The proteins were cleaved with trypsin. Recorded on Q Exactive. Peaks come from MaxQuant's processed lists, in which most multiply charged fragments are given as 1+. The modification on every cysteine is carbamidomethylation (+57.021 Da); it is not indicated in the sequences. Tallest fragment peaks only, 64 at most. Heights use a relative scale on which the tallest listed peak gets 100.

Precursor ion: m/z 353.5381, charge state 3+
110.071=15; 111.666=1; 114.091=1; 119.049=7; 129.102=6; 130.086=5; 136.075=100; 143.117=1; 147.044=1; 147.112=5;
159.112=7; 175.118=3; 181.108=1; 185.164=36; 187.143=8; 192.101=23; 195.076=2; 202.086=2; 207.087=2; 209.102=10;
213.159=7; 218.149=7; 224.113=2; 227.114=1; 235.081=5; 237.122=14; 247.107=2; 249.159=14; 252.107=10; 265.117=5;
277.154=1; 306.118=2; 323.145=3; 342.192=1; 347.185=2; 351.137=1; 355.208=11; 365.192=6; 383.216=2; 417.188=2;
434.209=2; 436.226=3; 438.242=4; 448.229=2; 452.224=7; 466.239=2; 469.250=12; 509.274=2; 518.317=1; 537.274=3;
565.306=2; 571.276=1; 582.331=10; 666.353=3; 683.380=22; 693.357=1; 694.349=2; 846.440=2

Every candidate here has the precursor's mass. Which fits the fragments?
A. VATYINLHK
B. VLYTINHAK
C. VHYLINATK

B
Matched b and y ions: 1 for A, 9 for B and 1 for C.

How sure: 99%
Peak identities: imm Y = 136.08; a2 = 185.16; y6 = 683.38; imm H = 110.07; internal LY-CO = 249.16; internal YT-CO = 237.12; y4 = 469.25; y3 = 355.21; y5 = 582.33; internal NH = 252.11; internal HA = 209.10; b2 = 213.16; y2 = 218.15; y4-NH3 = 452.22; internal INH = 365.19; y1-H2O = 129.10; y1 = 147.11; internal YT = 265.12; y1-NH3 = 130.09; internal NHA = 323.15; y6-NH3 = 666.35; internal INHA = 436.23; internal TINH = 466.24; internal NH-CO = 224.11; internal YT-H2O = 247.11; y7 = 846.44; y5-NH3 = 565.31; y6 2+ = 342.19; internal LY = 277.15; internal HA-CO = 181.11